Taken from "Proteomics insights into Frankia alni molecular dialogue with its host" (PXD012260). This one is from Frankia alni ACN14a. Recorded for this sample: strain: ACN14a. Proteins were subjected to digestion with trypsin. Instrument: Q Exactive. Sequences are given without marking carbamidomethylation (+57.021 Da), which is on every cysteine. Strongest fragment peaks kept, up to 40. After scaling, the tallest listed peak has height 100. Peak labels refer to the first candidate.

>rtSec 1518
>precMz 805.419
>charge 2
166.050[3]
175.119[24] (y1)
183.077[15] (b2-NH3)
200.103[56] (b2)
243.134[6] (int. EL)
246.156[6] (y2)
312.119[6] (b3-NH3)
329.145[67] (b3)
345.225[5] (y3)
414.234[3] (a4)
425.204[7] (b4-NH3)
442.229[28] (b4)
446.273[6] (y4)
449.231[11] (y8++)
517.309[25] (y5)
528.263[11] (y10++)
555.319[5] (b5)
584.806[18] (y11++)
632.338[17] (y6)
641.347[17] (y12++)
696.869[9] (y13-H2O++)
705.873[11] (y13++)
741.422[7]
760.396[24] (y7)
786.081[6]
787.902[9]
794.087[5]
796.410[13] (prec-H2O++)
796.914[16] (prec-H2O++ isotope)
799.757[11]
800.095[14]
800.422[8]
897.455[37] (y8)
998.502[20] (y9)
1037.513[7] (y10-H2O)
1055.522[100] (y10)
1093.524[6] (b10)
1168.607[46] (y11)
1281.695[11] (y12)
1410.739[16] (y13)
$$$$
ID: AQELLGTHQDATVAR - 99%
Bond coverage: 13 of 14 | Protein: CHAD domain-containing protein (FRAAL0601, Q0RT28) | Position in protein: 452-466 | Organism: Frankia alni | Order taken from the database: A1-Q2